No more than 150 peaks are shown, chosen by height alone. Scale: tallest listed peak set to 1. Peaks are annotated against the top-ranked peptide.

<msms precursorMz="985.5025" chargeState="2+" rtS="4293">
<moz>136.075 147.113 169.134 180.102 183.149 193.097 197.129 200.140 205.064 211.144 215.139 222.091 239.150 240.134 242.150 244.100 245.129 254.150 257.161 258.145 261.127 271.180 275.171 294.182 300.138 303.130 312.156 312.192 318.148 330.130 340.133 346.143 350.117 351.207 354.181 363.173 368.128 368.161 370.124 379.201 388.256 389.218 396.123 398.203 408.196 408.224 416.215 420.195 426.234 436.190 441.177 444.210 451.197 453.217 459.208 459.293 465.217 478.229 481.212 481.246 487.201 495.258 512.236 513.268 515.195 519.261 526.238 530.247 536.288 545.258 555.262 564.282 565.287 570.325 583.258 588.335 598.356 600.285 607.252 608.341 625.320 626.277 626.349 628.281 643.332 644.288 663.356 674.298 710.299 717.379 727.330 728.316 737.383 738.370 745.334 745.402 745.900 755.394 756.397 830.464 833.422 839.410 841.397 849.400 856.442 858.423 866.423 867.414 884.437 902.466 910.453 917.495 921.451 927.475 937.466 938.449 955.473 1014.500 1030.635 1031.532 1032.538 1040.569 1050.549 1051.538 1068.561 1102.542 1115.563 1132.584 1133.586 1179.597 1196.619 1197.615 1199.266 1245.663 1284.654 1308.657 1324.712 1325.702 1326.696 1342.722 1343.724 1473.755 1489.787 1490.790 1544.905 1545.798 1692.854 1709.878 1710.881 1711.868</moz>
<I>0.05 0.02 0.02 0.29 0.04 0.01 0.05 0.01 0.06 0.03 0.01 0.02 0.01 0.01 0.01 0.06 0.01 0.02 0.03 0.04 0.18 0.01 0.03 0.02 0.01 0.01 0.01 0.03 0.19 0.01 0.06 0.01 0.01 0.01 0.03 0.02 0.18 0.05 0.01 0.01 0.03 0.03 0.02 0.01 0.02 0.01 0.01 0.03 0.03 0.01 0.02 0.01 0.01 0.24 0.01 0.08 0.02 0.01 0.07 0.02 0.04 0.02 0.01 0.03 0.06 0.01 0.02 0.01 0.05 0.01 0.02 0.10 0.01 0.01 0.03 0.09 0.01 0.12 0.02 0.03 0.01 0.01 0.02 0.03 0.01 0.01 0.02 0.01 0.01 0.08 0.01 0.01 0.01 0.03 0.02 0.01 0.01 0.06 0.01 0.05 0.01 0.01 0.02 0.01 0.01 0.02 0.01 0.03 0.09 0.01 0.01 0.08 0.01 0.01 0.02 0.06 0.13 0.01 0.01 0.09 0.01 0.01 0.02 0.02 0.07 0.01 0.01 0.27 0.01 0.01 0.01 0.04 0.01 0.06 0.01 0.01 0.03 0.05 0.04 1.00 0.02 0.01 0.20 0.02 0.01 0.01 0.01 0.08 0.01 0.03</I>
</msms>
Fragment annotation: 147.11 y1, 275.17 y2, 388.26 y3, 459.29 y4, 588.34 y5, 717.38 y6, 830.46 y7, 917.50 y8, 1031.53 y9, 1132.58 y10, 1245.66 y11, 1342.72 y12, 1489.79 y13, 745.40 y13^2, 1709.88 y15, 261.13 b2, 318.15 b3, 481.21 b4, 628.28 b5, 257.16 y2-H2O, 258.15 y2-NH3, 570.33 y5-H2O, 1115.56 y10-NH3, 1324.71 y12-H2O, 1325.70 y12-NH3, 663.36 y12-NH3^2, 1692.85 y15-NH3, 197.13 b2-CH4SO, 254.15 b3-CH4SO, 300.14 b3-H2O, 564.28 b5-CH4SO, 921.45 b8-H2O, 453.22 a4, 600.29 a5, 183.15 internal PI-CO, 205.06 internal M[Oxidation]G, 211.14 internal PI, 215.14 internal IT, 242.15 internal LQ, 245.13 internal FP, 294.18 internal PIT-H2O, 303.13 internal TNS, 312.19 internal PIT, 330.13 internal EEA, 368.13 internal M[Oxidation]GY, 368.16 internal GYF, 416.22 internal ITNS, 426.23 internal PITN, 444.21 internal NSLE, 459.21 internal SLEE, 465.22 internal GYFP, 513.27 internal PITNS, 515.20 internal M[Oxidation]GYF, 626.35 internal PITNSL, 136.08 imm(Y), 565.29 b5-CH4SO 13C, 1032.54 y9 13C, 1133.59 y10 13C, 1326.70 y12-NH3 13C, 1343.72 y12 13C, 1490.79 y13 13C, 1710.88 y15 13C
Putative IDs: {"LM[Oxidation]GYFPITNSLEEALQK": 0.99}
Monoisotopic mass: 1968.9867 Da
Mass error: +1.9 ppm
Intensity explained: 68%
Bonds covered: 15 of 16
Observed mass: 1968.990 Da
Residues the ladder does not order: L1-M2

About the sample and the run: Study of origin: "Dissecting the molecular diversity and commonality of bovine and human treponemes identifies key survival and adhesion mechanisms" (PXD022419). Experimental condition: organism: Treponema phagedenis; material: cell pellet. The digesting enzyme was trypsin. These spectra were measured on Q Exactive.